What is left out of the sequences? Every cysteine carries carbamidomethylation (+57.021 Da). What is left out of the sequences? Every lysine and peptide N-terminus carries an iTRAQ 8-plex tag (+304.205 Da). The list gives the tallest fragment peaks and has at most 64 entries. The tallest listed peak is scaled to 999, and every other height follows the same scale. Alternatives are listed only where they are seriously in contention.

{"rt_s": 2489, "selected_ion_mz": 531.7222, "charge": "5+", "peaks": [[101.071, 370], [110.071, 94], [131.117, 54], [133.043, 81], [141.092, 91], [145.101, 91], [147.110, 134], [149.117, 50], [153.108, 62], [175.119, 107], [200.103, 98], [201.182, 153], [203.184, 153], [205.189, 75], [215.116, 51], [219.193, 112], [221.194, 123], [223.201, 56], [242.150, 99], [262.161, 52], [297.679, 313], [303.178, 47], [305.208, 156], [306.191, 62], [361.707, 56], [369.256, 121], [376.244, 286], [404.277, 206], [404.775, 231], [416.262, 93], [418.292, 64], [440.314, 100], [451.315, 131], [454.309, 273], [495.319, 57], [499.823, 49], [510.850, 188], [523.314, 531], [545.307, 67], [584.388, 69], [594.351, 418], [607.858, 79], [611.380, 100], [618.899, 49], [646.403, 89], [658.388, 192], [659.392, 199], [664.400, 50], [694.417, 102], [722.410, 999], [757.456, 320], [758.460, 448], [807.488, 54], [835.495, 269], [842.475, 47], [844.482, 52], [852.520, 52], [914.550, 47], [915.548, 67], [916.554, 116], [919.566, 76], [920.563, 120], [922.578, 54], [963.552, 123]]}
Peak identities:
y1: 451.315
y3++: 499.823
y5++: 607.858
b1++: 369.256
b2++: 404.775
b3++: 454.309
b4++: 510.850
b5++: 584.388
b6++: 664.400
imm(C(cam)): 133.043
whole tag: 305.208
Shortlist:
* KAVLFCLSEDKK	probable, 90%
Modifications: only the fixed ones
Explained intensity: 15%
Cleavages seen: 9 of 11
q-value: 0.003
Precursor neutral mass: 2653.575 Da

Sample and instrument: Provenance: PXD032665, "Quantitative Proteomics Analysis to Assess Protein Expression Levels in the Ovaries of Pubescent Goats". The sample derives from Capra hircus. Sample conditions: strain: Anhui white goat; material: ovary; itraq mix: prepubertal and pubertal ovaries. Digestion: trypsin. The peptides were measured on Q Exactive HF.